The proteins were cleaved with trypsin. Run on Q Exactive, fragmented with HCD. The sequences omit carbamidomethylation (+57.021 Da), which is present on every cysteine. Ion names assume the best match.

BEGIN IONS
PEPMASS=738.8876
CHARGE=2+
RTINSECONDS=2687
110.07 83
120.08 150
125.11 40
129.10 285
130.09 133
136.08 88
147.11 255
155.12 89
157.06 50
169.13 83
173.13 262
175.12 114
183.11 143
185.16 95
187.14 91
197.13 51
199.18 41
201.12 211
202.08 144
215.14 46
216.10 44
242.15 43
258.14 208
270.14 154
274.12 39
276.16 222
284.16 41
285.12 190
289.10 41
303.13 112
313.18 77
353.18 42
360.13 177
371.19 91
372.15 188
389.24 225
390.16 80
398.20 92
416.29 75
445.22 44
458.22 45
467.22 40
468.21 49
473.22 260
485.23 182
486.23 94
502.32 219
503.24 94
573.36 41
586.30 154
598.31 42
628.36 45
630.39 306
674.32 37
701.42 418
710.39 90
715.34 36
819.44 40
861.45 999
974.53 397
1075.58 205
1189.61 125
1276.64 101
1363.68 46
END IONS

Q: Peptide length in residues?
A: Peptide length = 14 residues.

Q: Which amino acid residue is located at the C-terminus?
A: K, that is, lysine.

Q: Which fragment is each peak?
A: 147.11 y1, 276.16 y2, 389.24 y3, 502.32 y4, 573.36 y5, 630.39 y6, 701.42 y7, 861.45 y8, 974.53 y9, 1075.58 y10, 1189.61 y11, 1363.68 y13, 201.12 b2, 503.24 b5, 129.10 y1-H2O, 130.09 y1-NH3, 258.14 y2-H2O, 183.11 b2-H2O, 270.14 b3-H2O, 485.23 b5-H2O, 598.31 b6-H2O, 173.13 a2, 187.14 TI-CO internal, 197.13 TI-H2O internal, 202.08 SN internal, 215.14 TI internal, 216.10 NT internal, 242.15 GAL internal, 274.12 IC internal, 285.12 SNT-H2O internal, 289.10 CAG internal, 303.13 SNT internal, 313.18 AGAL internal, 360.13 CAGA internal, 390.16 SSNT internal

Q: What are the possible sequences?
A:
1. LSSNTICAGALIEK (confidence 0.99)

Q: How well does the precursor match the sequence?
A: The calculated value is m/z 738.8900, and the resulting error is -3.2 ppm.

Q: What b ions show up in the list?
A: b2 and b5.